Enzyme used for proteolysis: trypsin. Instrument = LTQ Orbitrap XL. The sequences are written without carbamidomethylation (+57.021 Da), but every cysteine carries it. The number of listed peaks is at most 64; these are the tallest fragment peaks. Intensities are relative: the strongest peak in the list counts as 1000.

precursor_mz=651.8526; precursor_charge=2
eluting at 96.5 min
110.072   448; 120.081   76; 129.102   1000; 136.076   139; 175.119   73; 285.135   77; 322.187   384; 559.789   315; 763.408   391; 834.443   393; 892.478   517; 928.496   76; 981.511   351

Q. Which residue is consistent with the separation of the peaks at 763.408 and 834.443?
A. They sit 71.035 apart, and that matches alanine (A) (residue mass 71.037).

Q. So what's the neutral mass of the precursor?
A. From (m/z − 1.00728) × 2 we get 1301.691 Da.

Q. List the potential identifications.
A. LAHFAPYQVTR (prob. 0.99)

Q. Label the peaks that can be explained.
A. 175.119 -> y1 +R | 763.408 -> y6 | 834.443 -> y7 +A | 981.511 -> y8 +F | 559.789 -> y9²⁺ +H | 322.187 -> b3 +LAH | 285.135 -> HF internal | 110.072 -> imm H | 120.081 -> imm F | 136.076 -> imm Y

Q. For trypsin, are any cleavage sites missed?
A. It has none.

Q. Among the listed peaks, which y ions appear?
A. y1, y6, y7, y8 and y9.

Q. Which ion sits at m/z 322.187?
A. The signal at m/z 322.187 corresponds to b3, namely the first 3 residues (LAH), charge 1+.

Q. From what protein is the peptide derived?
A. Ornithine carbamoyltransferase (argF, Q88NX4), residues 234 to 244.